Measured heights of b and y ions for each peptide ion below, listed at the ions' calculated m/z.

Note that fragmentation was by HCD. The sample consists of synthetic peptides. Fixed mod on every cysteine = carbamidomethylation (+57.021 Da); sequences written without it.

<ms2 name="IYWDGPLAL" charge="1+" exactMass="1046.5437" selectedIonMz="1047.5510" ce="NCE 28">
<mz_values>203.139 277.155 316.223 413.276 463.234 470.297 578.261 585.324 635.282 732.335 771.404 845.419 916.456 934.467</mz_values>
<intensity_values>40 340 30 999 110 759 250 260 250 390 649 440 919 90</intensity_values>
<assignment>"y2" "b2" "y3" "y4" "b3" "y5" "b4" "y6" "b5" "b6" "y7" "b7" "b8" "y8"</assignment>
</ms2>

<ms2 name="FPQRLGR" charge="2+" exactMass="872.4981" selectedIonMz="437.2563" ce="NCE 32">
<mz_values>175.119 232.140 245.128 315.196 345.224 363.722 373.187 501.326 529.288 629.384 642.372 699.394 726.437</mz_values>
<intensity_values>421 66 92 145 197 999 26 39 66 66 26 171 79</intensity_values>
<assignment>"y1" "y2" "b2" "y5^2" "y3" "y6^2" "b3" "y4" "b4" "y5" "b5" "b6" "y6"</assignment>
</ms2>

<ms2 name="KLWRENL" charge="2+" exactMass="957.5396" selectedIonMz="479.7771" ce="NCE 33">
<mz_values>132.102 242.186 414.230 428.266 531.289 584.367 713.409 717.368 827.452 830.452</mz_values>
<intensity_values>20 50 30 20 80 10 20 999 20 779</intensity_values>
<assignment>"y1" "b2" "b6^2" "b3" "y4" "b4" "b5" "y5" "b6" "y6"</assignment>
</ms2>

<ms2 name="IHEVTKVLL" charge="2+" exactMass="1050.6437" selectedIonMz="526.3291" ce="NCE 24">
<mz_values>132.102 245.186 251.150 344.254 354.706 380.193 404.240 460.782 469.787 472.349 479.261 573.397 580.309 672.465 708.404 801.508 807.472 920.556 938.567</mz_values>
<intensity_values>60 230 689 20 20 230 130 669 999 40 90 100 40 180 100 759 230 60 20</intensity_values>
<assignment>"y1" "y2" "b2" "y3" "b6^2" "b3" "b7^2" "b8^2" "y8^2" "y4" "b4" "y5" "b5" "y6" "b6" "y7" "b7" "b8" "y8"</assignment>
</ms2>

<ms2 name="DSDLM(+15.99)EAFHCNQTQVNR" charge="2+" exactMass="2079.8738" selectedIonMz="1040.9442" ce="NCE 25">
<mz_values>882.401 983.431 1019.469 1156.528 1303.596</mz_values>
<intensity_values>666 666 666 999 333</intensity_values>
<assignment>"y14^2" "y16^2" "y8" "y9" "y10"</assignment>
</ms2>